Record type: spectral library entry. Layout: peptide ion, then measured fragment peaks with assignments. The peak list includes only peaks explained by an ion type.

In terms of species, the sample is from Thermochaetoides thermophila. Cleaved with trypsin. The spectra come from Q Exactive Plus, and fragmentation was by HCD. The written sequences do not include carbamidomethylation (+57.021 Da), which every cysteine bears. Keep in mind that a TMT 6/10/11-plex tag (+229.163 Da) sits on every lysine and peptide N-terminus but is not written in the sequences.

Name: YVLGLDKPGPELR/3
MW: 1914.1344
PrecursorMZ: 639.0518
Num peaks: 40
136.075 6 imm. Y
158.092 4 y1-NH3+
175.119 30 y1+
227.102 3 int PE
230.170 51 intact tag
271.176 4 y2-NH3+
288.202 61 y2+
365.238 10 a1+
381.174 4 int PGPE
393.232 22 b1+
455.317 4 int KP
464.306 5 a2+
473.291 2 int DK
492.301 21 b2+
497.270 3 y4-NH3+
504.315 3 y7-H2O++
504.810 2 y7-NH3++
513.318 100 y7++
570.833 5 y8++
571.321 8 y5+
605.386 14 b3+
624.391 59 b7++
627.372 4 y9++
633.049 11 parent-H2O+++
643.395 2 int GLDK
651.343 7 y6-NH3+
655.885 14 y10++
662.408 14 b4+
668.371 34 y6+
701.429 13 b9++
712.427 19 y11++
761.960 22 y12++
775.494 6 b5+
814.476 79 b11++
871.012 16 b12++
871.512 20 b12++ 13C
890.517 77 b6+
1025.636 6 y7+
1140.653 3 y8+
1310.756 4 y10+
Certainty: very strong, 99%

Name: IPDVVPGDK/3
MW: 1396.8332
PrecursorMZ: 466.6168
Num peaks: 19
155.081 5 int PG
213.087 3 int PD
230.170 21 intact tag
270.108 2 int PGD
312.155 3 int PDV
315.258 12 a1+
323.191 49 y4++
343.253 39 b1+
376.275 27 y1+
491.301 17 y2+
548.323 68 y3+
555.332 100 b3+
626.406 8 a4+
627.359 1 y4-H2O+
628.350 3 y4-NH3+
645.376 81 y4+
654.401 82 b4+
725.475 5 a5+
753.469 19 b5+
Certainty: very strong, 99%

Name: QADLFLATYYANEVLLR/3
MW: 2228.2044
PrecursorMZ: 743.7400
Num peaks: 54
120.080 25 imm. F
136.075 33 imm. Y
155.081 1 int AT-H2O
158.092 1 y1-NH3+
173.091 1 int AT
175.119 10 y1+
185.127 2 int LA
230.170 3 intact tag
237.123 5 int TY-CO
244.092 2 int NE
247.106 1 int TY-H2O
261.159 1 int LF
265.117 3 int TY
268.165 7 int LAT-H2O
271.175 2 y2-NH3+
286.174 1 int LAT
288.202 5 y2+
299.138 3 int YY-CO
315.128 2 int ANE
327.132 2 int YY
343.160 2 int NEV
358.228 3 b1+
401.286 5 y3+
414.197 1 int ANEV
429.264 2 b2+
478.193 2 int YANE
500.354 9 y4+
544.291 25 b3+
611.383 1 y5-H2O+
629.396 5 y5+
657.376 55 b4+
726.413 2 y6-NH3+
776.448 7 a5+
786.431 1 b5-H2O+
797.450 2 y7-NH3+
804.444 100 b5+
814.477 41 y7+
889.531 2 a6+
917.528 25 b6+
960.517 2 y8-NH3+
977.539 56 y8+
988.563 11 b7+
1071.601 19 b8-H2O+
1089.610 7 b8+
1123.578 1 y9-NH3+
1140.603 22 y9+
1223.635 1 y10-H2O+
1234.660 1 b9-H2O+
1241.649 18 y10+
1252.677 1 b9+
1294.668 4 y11-H2O+
1312.688 9 y11+
1407.763 1 y12-H2O+
1425.776 2 y12+
Certainty: very strong, 99%

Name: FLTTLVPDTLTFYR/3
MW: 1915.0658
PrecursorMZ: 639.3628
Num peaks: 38
120.080 12 imm. F
175.118 9 y1+
185.092 6 int PD-CO
213.087 14 int PD
230.170 5 intact tag
296.124 4 int PDT-H2O
314.134 11 int PDT
321.154 4 y2-NH3+
338.181 3 y2+
377.237 8 b1+
427.217 2 int PDTL
462.329 1 a2+
468.222 1 y3-NH3+
485.248 7 y3+
490.322 9 b2+
497.751 5 y8-H2O++
506.758 10 y8++
569.271 2 y4-NH3+
573.357 5 b3-H2O+
586.297 20 y4+
591.369 13 b3+
664.422 4 a4+
674.406 41 b4-H2O+
692.416 68 b4+
699.381 13 y5+
777.506 13 a5+
782.417 2 y6-H2O+
787.490 21 b5-H2O+
800.428 45 y6+
805.500 68 b5+
876.575 4 a6+
897.443 5 y7-H2O+
904.568 20 b6+
915.455 27 y7+
994.498 6 y8-H2O+
995.486 4 y8-NH3+
1012.507 100 y8+
1111.574 3 y9+
Certainty: very strong, 99%

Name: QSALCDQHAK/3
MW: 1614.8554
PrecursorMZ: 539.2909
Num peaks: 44
101.071 2 imm. Q
110.071 36 imm. H
133.043 10 imm. C(cam)
209.103 3 int HA
230.170 14 intact tag
244.093 1 int DQ
266.124 2 int QH
276.064 6 int CD
292.689 35 y3++
330.233 3 a1+
348.204 26 y4-NH3++
356.718 4 y4++
358.228 8 b1+
376.275 39 y1+
389.148 1 int LCD
404.122 2 int CDQ
414.231 2 y5++
427.248 2 b2-H2O+
445.260 7 b2+
447.312 100 y2+
488.302 3 a3+
494.247 5 y6++
498.286 1 b3-H2O+
516.297 34 b3+
533.288 8 parent-H2O+++
533.617 24 parent-NH3+++
550.787 2 y7++
576.277 2 b8-H2O++
576.773 2 b8-NH3++
584.371 34 y3+
585.282 11 b8++
601.386 3 a4+
620.800 5 b9++
629.381 44 b4+
629.822 5 y9++
695.403 8 y4-NH3+
712.429 4 y4+
761.419 4 a5+
789.412 11 b5+
827.458 5 y5+
904.439 56 b6+
987.487 3 y6+
1004.502 6 a7+
1032.497 29 b7+
Certainty: very strong, 99%

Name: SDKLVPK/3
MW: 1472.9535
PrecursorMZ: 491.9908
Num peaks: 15
229.167 5 y4+++
230.169 91 intact tag
237.167 6 y2++
376.274 43 y1+
395.246 12 b3++
432.226 22 b2+
451.788 38 b4++
455.319 5 y2-H2O+
473.327 100 y2+
501.322 54 b5++
521.873 33 y5++
572.397 6 y3+
789.483 5 b3+
902.568 13 b4+
1001.637 18 b5+
Certainty: strong, 95%